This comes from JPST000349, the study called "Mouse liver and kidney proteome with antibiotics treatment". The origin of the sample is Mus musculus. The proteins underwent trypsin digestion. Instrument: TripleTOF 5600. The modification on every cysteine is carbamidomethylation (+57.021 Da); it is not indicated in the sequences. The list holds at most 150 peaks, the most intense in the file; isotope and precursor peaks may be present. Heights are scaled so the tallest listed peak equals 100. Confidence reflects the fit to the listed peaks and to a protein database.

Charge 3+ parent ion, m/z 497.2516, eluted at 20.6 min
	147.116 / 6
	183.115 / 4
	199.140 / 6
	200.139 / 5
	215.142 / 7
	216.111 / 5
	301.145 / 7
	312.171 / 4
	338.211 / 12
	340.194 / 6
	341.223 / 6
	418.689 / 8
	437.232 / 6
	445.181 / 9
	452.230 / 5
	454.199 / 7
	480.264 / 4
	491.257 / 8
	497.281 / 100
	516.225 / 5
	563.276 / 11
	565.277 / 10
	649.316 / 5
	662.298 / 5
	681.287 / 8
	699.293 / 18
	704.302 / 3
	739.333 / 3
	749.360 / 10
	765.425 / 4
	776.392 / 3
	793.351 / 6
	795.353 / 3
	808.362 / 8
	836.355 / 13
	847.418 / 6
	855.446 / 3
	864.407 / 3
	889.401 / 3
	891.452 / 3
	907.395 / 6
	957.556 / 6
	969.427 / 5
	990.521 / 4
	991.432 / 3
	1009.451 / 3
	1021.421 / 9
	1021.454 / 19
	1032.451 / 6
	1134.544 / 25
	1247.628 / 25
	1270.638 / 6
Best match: EIILNAHEEEHR
Confidence: very high
Molecular formula: C63H100N20O22; Precursor error: +0.6 ppm; Intensity explained: 36%; Cleavages seen: 6 of 11; Protein: NADPH-dependent 3-keto-steroid reductase Hsd3b5 (Hsd3b5, Q61694); Protein's organism: Mus musculus; Order not fixed by the main ion series: E1-I2, E8-R12
Peaks accounted for: 699.293 [y5+], 836.355 [y6+], 418.689 [y6++], 907.395 [y7+], 454.199 [y7++], 1021.454 [y8+], 1134.544 [y9+], 1247.628 [y10+], 681.287 [y5-H2O+], 889.401 [y7-H2O+], 338.211 [b3-H2O+], 452.230 [b8-NH3++], 649.316 [b11-H2O++], 215.142 [a2+], 491.257 [prec-H2O+++]